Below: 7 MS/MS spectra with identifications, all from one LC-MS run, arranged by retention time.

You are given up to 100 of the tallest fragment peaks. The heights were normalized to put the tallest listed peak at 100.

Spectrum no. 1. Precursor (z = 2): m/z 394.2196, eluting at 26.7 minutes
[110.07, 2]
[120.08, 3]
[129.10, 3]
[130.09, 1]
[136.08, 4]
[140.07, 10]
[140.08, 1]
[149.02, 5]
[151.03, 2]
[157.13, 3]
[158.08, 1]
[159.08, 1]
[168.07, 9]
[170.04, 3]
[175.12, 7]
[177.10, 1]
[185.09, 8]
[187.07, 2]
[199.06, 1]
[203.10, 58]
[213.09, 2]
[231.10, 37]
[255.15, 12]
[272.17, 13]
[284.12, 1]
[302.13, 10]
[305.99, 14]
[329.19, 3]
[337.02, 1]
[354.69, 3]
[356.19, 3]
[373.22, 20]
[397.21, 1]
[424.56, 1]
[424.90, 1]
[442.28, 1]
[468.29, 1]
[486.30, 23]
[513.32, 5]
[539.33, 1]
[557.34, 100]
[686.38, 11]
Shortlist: {"TEAITPR": "99%"}
Modifications: none | Protein: Solute carrier family 22 member 16 (SLC22A16, Q86VW1) | Protein positions: 565-571
Identified fragments: 175.12 y1 | 272.17 y2 | 373.22 y3 | 486.30 y4 | 557.34 y5 | 686.38 y6 | 231.10 b2 | 302.13 b3 | 255.15 y2-NH3 | 356.19 y3-NH3 | 468.29 y4-H2O | 539.33 y5-H2O | 213.09 b2-H2O | 284.12 b3-H2O | 397.21 b4-H2O | 203.10 a2

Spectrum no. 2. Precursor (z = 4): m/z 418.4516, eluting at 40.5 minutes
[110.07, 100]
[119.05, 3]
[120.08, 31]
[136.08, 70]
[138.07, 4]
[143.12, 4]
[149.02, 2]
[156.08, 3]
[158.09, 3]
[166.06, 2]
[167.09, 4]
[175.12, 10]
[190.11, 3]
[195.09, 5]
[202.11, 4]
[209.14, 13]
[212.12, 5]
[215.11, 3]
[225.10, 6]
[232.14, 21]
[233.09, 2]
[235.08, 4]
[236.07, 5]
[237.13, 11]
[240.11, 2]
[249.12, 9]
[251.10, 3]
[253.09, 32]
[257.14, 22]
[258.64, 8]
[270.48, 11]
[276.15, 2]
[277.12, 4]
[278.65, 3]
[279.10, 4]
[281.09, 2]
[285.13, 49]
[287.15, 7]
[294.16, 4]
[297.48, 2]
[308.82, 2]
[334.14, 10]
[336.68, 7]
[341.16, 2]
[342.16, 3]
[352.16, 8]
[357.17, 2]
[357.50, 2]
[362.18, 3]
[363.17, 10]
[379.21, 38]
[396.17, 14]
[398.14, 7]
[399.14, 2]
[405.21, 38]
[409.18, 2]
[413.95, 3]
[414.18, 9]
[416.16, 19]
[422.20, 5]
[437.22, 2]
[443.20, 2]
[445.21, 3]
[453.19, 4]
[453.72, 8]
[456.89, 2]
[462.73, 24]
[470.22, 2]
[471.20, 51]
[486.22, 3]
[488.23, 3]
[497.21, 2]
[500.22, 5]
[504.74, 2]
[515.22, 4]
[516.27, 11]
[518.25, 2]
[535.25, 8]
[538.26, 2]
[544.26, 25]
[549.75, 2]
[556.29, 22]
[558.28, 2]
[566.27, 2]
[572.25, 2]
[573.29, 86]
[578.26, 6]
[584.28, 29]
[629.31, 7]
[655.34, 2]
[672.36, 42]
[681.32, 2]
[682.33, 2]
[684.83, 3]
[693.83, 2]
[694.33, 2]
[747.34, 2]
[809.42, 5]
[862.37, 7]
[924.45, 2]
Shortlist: {"HFEGIYDHVGHFGR": "99%"}
Modifications: none | Protein: Solute carrier family 22 member 16 (SLC22A16, Q86VW1) | Protein positions: 5-18
Identified fragments: 175.12 y1 | 232.14 y2 | 379.21 y3 | 190.11 y3²⁺ | 516.27 y4 | 258.64 y4²⁺ | 573.29 y5 | 287.15 y5²⁺ | 672.36 y6 | 336.68 y6²⁺ | 809.42 y7 | 405.21 y7²⁺ | 270.48 y7³⁺ | 924.45 y8 | 462.73 y8²⁺ | 308.82 y8³⁺ | 544.26 y9²⁺ | 363.17 y9³⁺ | 629.31 y11²⁺ | 693.83 y12²⁺ | 285.13 b2 | 414.18 b3 | 471.20 b4 | 584.28 b5 | 747.34 b6 | 862.37 b7 | 500.22 b8²⁺ | 549.75 b9²⁺ | 578.26 b10²⁺ | 158.09 y1-NH3 | 215.11 y2-NH3 | 362.18 y3-NH3 | 655.34 y6-NH3 | 453.72 y8-H2O²⁺ | 535.25 y9-H2O²⁺ | 684.83 y12-H2O²⁺ | 396.17 b3-H2O | 453.19 b4-H2O | 566.27 b5-H2O | 257.14 a2 | 443.20 a4 | 556.29 a5 | 413.95 prec-H2O⁴⁺ | 167.09 int(GH-CO) | 195.09 int(GH) | 209.14 int(HV-CO) | 225.10 int(DH-CO) | 237.13 int(HV) | 249.12 int(FE-CO) | 251.10 int(YD-CO) | 253.09 int(DH) | 277.12 int(FE) | 279.10 int(YD) | 294.16 int(HVG) | 334.14 int(FEG) | 342.16 int(GHF) | 352.16 int(DHV) | 416.16 int(YDH) | 515.22 int(YDHV) | 110.07 immonium H | 120.08 immonium F | 136.08 immonium Y | 694.33 y12²⁺ M+1

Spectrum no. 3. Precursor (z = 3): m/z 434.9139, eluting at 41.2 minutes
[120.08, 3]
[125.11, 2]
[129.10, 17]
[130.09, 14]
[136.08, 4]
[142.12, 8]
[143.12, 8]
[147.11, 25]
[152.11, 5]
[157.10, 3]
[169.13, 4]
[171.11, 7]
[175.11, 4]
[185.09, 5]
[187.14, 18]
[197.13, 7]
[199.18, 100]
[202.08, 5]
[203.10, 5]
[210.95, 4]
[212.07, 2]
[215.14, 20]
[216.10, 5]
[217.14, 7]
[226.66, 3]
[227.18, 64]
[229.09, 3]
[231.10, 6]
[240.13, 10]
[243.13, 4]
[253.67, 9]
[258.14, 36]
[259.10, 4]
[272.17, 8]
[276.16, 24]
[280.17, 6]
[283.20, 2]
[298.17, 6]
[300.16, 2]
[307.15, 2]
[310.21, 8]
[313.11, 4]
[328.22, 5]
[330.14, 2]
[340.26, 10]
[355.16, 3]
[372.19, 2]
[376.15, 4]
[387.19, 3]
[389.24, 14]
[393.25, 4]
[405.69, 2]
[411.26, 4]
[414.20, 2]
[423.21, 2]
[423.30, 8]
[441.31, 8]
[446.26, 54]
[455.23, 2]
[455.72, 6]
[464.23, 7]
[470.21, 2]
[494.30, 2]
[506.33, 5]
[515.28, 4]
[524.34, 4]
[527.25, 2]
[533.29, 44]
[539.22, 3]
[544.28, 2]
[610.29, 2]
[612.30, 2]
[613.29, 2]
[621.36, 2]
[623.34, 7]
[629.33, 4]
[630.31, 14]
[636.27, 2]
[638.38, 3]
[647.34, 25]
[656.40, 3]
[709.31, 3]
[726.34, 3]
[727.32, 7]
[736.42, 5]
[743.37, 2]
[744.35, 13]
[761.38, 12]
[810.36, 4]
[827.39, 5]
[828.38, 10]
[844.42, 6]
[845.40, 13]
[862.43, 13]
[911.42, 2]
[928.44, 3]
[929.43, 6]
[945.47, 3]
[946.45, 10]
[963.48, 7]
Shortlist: {"LLLTTNNSGLEK": "99%"}
Modifications: none | Protein: Solute carrier family 22 member 16 (SLC22A16, Q86VW1) | Protein positions: 553-564
Identified fragments: 147.11 y1 | 276.16 y2 | 389.24 y3 | 446.26 y4 | 533.29 y5 | 647.34 y6 | 761.38 y7 | 862.43 y8 | 963.48 y9 | 227.18 b2 | 340.26 b3 | 441.31 b4 | 656.40 b6 | 129.10 y1-H2O | 130.09 y1-NH3 | 258.14 y2-H2O | 515.28 y5-H2O | 629.33 y6-H2O | 630.31 y6-NH3 | 743.37 y7-H2O | 744.35 y7-NH3 | 372.19 y7-H2O²⁺ | 844.42 y8-H2O | 845.40 y8-NH3 | 423.21 y8-NH3²⁺ | 945.47 y9-H2O | 946.45 y9-NH3 | 423.30 b4-H2O | 524.34 b5-H2O | 199.18 a2 | 143.12 int(GL-CO) | 171.11 int(GL) | 175.11 int(TT-CO) | 185.09 int(TT-H2O) | 187.14 int(LT-CO) | 197.13 int(LT-H2O) | 202.08 int(NS) | 203.10 int(TT) | 215.14 int(LT) | 216.10 int(TN) | 229.09 int(NN) | 243.13 int(LE) | 259.10 int(NSG) | 300.16 int(GLE) | 310.21 int(LLT-H2O) | 328.22 int(LLT) | 330.14 int(TNN) | 387.19 int(SGLE)

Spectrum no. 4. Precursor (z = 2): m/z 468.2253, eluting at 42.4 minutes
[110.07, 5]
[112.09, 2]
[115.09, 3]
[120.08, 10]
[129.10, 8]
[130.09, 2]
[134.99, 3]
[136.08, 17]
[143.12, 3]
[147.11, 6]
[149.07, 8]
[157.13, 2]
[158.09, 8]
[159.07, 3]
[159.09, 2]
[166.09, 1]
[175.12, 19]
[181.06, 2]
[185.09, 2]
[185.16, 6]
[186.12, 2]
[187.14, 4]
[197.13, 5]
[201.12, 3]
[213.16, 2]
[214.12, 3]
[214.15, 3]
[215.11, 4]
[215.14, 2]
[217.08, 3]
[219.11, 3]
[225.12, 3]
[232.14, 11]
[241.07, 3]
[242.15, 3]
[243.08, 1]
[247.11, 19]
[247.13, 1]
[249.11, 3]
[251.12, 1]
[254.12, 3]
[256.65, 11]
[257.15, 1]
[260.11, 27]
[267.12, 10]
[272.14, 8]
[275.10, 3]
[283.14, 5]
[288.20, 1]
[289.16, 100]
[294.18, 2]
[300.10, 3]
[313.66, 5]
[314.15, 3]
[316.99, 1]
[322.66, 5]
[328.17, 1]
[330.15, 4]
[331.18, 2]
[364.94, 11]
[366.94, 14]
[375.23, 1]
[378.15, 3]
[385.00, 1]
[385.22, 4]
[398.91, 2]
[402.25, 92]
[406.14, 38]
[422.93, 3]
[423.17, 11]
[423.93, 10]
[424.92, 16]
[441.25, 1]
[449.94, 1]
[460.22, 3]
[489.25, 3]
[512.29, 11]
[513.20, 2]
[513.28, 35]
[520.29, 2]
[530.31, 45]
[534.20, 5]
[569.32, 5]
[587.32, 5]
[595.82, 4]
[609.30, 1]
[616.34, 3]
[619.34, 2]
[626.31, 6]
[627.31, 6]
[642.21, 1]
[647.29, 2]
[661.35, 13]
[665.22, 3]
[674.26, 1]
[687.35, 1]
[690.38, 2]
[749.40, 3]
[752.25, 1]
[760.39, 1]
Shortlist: {"(-17.03)-QYMQLGGR": "99%"}
Modifications: cyclisation to pyroglutamate on the N-terminus | Protein: Surfeit locus protein 4 (SURF4, O15260) | Protein positions: 155-162
Identified fragments: 175.12 y1 | 232.14 y2 | 289.16 y3 | 402.25 y4 | 530.31 y5 | 661.35 y6 | 331.18 y6²⁺ | 275.10 b2 | 406.14 b3 | 534.20 b4 | 647.29 b5 | 158.09 y1-NH3 | 215.11 y2-NH3 | 272.14 y3-NH3 | 385.22 y4-NH3 | 513.28 y5-NH3 | 322.66 y6-NH3²⁺ | 247.11 a2 | 378.15 a3 | 214.15 int(QL-CO) | 242.15 int(QL) | 260.11 int(MQ) | 423.17 int(YMQ) | 112.09 immonium R-NH3 | 136.08 immonium Y

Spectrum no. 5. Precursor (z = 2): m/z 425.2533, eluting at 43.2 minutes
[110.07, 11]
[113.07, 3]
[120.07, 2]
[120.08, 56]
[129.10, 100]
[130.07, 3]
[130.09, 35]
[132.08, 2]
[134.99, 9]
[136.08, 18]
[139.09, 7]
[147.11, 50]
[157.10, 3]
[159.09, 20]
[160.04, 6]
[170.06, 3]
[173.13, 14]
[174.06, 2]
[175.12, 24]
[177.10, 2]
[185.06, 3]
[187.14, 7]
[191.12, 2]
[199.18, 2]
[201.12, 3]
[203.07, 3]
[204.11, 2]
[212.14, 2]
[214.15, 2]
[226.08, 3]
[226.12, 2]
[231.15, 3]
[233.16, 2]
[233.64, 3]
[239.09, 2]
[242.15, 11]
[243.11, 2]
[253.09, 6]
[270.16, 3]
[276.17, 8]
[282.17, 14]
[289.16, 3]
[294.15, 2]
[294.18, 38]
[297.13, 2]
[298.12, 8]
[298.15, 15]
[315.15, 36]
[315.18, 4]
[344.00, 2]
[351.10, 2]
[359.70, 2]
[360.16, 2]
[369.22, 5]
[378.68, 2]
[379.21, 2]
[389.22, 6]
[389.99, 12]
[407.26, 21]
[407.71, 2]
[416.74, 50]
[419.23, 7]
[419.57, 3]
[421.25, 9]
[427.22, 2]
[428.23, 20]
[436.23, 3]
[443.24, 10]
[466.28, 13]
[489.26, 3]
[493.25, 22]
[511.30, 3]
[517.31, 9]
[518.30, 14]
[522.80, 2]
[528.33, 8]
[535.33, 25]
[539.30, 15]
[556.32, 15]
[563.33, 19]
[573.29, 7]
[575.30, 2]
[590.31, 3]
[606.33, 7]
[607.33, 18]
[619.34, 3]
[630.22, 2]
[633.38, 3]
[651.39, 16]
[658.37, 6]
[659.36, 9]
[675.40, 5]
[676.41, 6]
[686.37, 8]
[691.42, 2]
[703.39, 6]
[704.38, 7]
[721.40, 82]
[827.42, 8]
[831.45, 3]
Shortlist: {"KWQIFK": "98%"}
Modifications: none | Protein: ADP-ribosylation factor-like protein 1 (ARL1, P40616) | Protein positions: 152-157
Identified fragments: 147.11 y1 | 294.18 y2 | 407.26 y3 | 535.33 y4 | 721.40 y5 | 315.18 b2 | 443.24 b3 | 556.32 b4 | 703.39 b5 | 129.10 y1-H2O | 130.09 y1-NH3 | 276.17 y2-H2O | 517.31 y4-H2O | 518.30 y4-NH3 | 704.38 y5-NH3 | 298.15 b2-NH3 | 539.30 b4-NH3 | 686.37 b5-NH3 | 528.33 a4 | 675.40 a5 | 416.74 prec-NH3²⁺ | 214.15 int(QI-CO) | 242.15 int(QI) | 315.15 int(WQ) | 389.22 int(QIF) | 428.23 int(WQI) | 575.30 int(WQIF) | 120.08 immonium F | 159.09 immonium W

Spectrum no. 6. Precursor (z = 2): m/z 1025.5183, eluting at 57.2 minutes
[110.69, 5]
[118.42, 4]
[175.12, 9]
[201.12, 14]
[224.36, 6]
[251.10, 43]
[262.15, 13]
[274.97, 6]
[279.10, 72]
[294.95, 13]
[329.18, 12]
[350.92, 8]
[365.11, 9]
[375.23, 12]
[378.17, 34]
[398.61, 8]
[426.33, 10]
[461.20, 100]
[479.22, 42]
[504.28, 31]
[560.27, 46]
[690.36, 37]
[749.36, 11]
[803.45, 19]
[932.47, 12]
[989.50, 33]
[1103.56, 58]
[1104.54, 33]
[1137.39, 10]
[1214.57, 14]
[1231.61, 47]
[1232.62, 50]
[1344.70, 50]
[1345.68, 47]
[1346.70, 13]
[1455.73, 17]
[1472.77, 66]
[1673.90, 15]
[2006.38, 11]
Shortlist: {"DYVTVQLQNGEIWELSR": "99%"}
Modifications: none | Protein: Solute carrier family 22 member 16 (SLC22A16, Q86VW1) | Protein positions: 84-100
Identified fragments: 175.12 y1 | 262.15 y2 | 375.23 y3 | 504.28 y4 | 690.36 y5 | 803.45 y6 | 932.47 y7 | 989.50 y8 | 1103.56 y9 | 1231.61 y10 | 1344.70 y11 | 1472.77 y12 | 279.10 b2 | 378.17 b3 | 479.22 b4 | 1214.57 y10-NH3 | 1455.73 y12-NH3 | 461.20 b4-H2O | 560.27 b5-H2O | 251.10 a2 | 201.12 int(VT) | 329.18 int(TVQ) | 1232.62 y10 M+1

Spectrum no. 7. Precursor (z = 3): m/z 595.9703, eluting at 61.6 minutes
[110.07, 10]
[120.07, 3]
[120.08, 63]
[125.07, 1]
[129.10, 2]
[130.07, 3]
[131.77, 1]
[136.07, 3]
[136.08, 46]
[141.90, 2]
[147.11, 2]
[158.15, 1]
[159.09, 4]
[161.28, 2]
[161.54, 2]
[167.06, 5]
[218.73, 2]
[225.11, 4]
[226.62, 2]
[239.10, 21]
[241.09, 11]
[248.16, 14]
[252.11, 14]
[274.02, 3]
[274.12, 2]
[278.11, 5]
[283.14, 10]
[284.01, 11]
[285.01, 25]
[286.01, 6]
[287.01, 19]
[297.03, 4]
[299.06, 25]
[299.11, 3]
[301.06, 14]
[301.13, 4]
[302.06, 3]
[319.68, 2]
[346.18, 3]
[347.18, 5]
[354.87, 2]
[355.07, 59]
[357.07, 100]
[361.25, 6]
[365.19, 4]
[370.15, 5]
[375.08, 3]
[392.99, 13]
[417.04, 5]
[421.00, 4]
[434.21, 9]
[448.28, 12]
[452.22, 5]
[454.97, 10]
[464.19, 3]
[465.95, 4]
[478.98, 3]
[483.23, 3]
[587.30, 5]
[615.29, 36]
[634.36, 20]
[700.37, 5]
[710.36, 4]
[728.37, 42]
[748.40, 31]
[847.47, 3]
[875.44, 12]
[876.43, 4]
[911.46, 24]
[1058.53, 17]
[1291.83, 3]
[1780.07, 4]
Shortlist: {"HNLSYLFYNWSITK": "99%"}
Modifications: none | Protein: Solute carrier family 22 member 16 (SLC22A16, Q86VW1) | Protein positions: 344-357
Identified fragments: 147.11 y1 | 248.16 y2 | 361.25 y3 | 448.28 y4 | 634.36 y5 | 748.40 y6 | 911.46 y7 | 1058.53 y8 | 252.11 b2 | 365.19 b3 | 452.22 b4 | 226.62 b4²⁺ | 615.29 b5 | 728.37 b6 | 875.44 b7 | 129.10 y1-H2O | 347.18 b3-H2O | 434.21 b4-H2O | 710.36 b6-H2O | 587.30 a5 | 274.12 int(WS) | 278.11 int(YN) | 301.13 int(NW) | 464.19 int(YNW) | 110.07 immonium H | 120.08 immonium F | 136.08 immonium Y | 159.09 immonium W

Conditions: The sample material stems from Homo sapiens. enzyme=trypsin. The fragmentation method was HCD.